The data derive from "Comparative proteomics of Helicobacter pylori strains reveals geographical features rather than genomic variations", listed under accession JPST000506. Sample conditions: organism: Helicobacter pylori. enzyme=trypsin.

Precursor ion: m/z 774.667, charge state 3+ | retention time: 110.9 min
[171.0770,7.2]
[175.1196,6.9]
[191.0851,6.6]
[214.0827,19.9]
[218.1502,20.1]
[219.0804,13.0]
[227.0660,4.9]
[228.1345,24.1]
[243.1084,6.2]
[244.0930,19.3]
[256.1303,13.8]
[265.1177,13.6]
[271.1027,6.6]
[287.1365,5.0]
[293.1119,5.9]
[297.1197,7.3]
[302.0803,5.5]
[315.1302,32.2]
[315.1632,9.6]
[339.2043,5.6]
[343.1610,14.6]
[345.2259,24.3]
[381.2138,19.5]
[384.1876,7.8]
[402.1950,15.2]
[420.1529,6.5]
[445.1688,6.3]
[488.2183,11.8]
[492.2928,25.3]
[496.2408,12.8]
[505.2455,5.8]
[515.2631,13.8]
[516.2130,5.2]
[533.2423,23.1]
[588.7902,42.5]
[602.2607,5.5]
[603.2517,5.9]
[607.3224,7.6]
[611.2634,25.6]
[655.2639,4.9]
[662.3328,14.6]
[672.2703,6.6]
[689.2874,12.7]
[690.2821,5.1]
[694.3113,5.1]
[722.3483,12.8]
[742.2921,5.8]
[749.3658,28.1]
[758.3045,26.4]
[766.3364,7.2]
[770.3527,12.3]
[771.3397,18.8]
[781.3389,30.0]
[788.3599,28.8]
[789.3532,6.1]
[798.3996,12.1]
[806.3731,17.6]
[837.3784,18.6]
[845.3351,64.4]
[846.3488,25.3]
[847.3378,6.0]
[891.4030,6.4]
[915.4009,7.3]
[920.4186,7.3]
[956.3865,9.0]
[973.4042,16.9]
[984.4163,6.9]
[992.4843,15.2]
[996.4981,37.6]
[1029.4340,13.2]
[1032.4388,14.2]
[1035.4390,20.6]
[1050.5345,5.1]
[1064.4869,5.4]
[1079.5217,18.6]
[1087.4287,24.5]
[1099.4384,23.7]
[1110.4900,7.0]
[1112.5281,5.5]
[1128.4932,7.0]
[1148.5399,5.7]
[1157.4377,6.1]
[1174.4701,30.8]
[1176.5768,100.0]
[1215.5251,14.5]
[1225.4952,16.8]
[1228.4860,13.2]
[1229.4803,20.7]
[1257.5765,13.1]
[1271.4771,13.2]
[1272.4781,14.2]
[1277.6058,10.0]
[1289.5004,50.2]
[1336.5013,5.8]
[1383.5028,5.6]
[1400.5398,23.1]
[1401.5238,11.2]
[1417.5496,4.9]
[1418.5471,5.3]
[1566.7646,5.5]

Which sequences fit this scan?
MSSNLSSVVQDSNQSM[+15.9949]DDYAK
Conf.: 99%

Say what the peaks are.
191.0851 a2, 218.1502 y2, 219.0804 b2, 343.1610 internal VQD, 381.2138 y3, 420.1529 b4, 445.1688 internal QDSN, 496.2408 y4, 505.2455 a5, 516.2130 b5-NH3, 533.2423 b5, 602.2607 b6-H2O, 603.2517 b6-NH3, 611.2634 y5, 689.2874 b7-H2O, 690.2821 b7-NH3, 758.3045 y6, 781.3389 y7-CH4SO, 788.3599 b8-H2O, 789.3532 b8-NH3, 806.3731 b8, 845.3351 y7, 973.4042 y8, 1087.4287 y9, 1148.5399 b11, 1157.4377 y10-NH3, 1174.4701 y10, 1225.4952 y11-CH4SO, 1271.4771 y11-H2O, 1272.4781 y11-NH3, 1289.5004 y11, 1400.5398 y12-NH3, 1417.5496 y12, 1418.5471 y12 isotope
Probable second peptide in the scan: GNM[+15.9949]EDM[+15.9949]DDDFGLR/2 at m/z 773.79, with 175.1196 y1, 345.2259 y3, 492.2928 y4, 607.3224 y5, 722.3483 y6, 837.3784 y7, 984.4163 y8, 1099.4384 y9, 1228.4860 y10